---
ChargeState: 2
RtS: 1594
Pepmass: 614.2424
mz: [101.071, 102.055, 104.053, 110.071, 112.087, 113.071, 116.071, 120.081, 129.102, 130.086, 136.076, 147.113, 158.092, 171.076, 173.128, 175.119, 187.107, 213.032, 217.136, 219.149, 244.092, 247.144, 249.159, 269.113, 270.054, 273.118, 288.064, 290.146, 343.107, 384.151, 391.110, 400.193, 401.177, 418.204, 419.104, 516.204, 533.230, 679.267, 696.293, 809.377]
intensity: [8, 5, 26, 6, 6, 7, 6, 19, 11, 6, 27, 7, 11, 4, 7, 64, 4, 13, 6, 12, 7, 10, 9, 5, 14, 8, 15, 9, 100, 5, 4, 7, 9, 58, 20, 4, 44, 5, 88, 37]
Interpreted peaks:
175.119 → y1
290.146 → y2
418.204 → y3
533.230 → y4
696.293 → y5
809.377 → y6
288.064 → b3
419.104 → b4
158.092 → y1-NH3
273.118 → y2-NH3
400.193 → y3-H2O
401.177 → y3-NH3
516.204 → y4-NH3
679.267 → y5-NH3
213.032 → b2-H2O
270.054 → b3-H2O
391.110 → a4
244.092 → internal DQ
101.071 → Q immonium
104.053 → M immonium
112.087 → R-NH3 immonium
136.076 → Y immonium
Possible sequences: {"C(pyrocam)SGMLYDQDR": 0.75, "something else": 0.25}

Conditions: The sample material stems from Homo sapiens. Conditions of this sample: material: normal palmar fascia explant tissue; clinical group: normal (carpal tunnel surgery control). The protein sample was treated with trypsin for digestion. Spectrometer: Q Exactive.